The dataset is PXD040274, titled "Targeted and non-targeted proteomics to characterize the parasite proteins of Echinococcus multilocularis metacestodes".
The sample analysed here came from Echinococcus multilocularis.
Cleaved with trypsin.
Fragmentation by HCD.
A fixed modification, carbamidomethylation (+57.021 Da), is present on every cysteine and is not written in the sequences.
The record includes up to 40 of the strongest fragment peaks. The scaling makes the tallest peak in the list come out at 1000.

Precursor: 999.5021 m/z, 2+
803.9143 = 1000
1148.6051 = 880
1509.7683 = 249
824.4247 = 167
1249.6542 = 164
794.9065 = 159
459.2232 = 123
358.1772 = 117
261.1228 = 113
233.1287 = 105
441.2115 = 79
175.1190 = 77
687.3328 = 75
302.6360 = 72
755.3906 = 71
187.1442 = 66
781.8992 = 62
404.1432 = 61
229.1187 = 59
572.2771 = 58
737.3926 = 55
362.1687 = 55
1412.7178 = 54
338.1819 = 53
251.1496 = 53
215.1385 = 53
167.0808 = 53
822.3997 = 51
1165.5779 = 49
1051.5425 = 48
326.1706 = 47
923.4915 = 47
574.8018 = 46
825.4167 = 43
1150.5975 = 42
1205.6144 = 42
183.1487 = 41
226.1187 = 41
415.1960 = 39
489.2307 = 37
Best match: LDYPPYTPQVSGGTLSFR (confidence 0.99)
Modifications: none; Elemental formula: C92H136N22O28; Calculated mass: 1996.9894 Da; Error: +0.1 ppm; Explained intensity: 80%; Cleavages seen: 11 of 17; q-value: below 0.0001; Organism: Echinococcus multilocularis
Identified fragments: y(1) 175.1190; int(TL-CO) 187.1442; int(TL) 215.1385; int(PQ) 226.1187; b(2) 229.1187; int(YP-CO) 233.1287; int(YP) 261.1228; int(YPP) 358.1772; int(PYT) 362.1687; int(PPYT) 459.2232; b(4) 489.2307; y(11)²⁺ 574.8018; y(7) 737.3926; y(14)²⁺ 755.3906; y(15)-H2O²⁺ 794.9065; y(15)²⁺ 803.9143; y(8) 824.4247; y(9) 923.4915; y(10) 1051.5425; y(11) 1148.6051; y(12) 1249.6542; y(13) 1412.7178; y(14) 1509.7683